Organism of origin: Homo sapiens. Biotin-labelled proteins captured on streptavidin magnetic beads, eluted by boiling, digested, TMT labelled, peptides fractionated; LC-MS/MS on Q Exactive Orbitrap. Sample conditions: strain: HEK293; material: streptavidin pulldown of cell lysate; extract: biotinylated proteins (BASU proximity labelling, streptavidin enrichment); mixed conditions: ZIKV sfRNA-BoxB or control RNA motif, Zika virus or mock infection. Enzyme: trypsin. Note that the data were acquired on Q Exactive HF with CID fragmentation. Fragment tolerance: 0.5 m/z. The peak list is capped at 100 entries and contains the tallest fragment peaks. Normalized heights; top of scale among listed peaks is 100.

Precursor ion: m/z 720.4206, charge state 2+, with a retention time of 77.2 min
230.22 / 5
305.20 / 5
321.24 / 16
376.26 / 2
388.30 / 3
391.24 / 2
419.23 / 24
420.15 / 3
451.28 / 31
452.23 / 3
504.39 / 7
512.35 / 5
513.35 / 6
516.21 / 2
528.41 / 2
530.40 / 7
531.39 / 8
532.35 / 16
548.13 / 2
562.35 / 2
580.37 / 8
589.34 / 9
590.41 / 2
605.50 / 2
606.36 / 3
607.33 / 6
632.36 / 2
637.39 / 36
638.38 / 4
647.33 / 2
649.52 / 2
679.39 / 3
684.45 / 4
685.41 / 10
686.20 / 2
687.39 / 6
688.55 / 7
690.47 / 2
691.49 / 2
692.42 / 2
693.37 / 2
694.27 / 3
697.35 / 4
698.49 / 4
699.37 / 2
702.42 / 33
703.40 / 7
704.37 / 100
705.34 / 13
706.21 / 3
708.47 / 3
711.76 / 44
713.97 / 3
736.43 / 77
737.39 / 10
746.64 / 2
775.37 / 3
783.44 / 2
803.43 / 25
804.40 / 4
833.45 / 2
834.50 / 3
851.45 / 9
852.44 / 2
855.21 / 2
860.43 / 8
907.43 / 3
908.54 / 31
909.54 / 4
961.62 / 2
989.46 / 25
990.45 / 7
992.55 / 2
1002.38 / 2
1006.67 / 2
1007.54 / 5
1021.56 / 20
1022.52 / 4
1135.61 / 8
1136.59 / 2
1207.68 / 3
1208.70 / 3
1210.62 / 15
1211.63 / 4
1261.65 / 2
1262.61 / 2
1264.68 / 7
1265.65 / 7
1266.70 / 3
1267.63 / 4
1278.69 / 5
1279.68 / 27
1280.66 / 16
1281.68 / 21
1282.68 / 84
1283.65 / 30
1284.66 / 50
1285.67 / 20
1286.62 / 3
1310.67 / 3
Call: (tmtpro)-NLGDVGEK(tmtpro)
Assignment confidence: almost certain
PTMs: a TMTpro tag on the N-terminus and a TMTpro tag on K8
Calculated monoisotopic mass: 1438.8277 Da
Error: -0.7 ppm
Bond coverage: 7 of 7
Protein's organism: Homo sapiens
Observed mass: 1438.827 Da
Order not fixed by the main ion series: none
Peak annotations:
y(1)	451.28
y(2)	580.37
y(3)	637.39
y(4)	736.43
y(5)	851.45
y(6)	908.54
y(7)	1021.56
b(1)	419.23
b(2)	532.35
b(3)	589.34
b(4)	704.37
b(5)	803.43
b(6)	860.43
b(7)	989.46
y(2)-H2O	562.35
y(5)-H2O	833.45
y(5)-NH3	834.50
b(4)-NH3	687.39
a(1)	391.24
a(2)	504.39
p-H2O(2+)	711.76
b(1) iso1	420.15
y(1) iso1	452.23
b(3) iso1	590.41
y(3) iso1	638.38
b(4) iso1	705.34
y(4) iso1	737.39
b(5) iso1	804.40
y(5) iso1	852.44
y(6) iso1	909.54
b(7) iso1	990.45
y(7) iso1	1022.52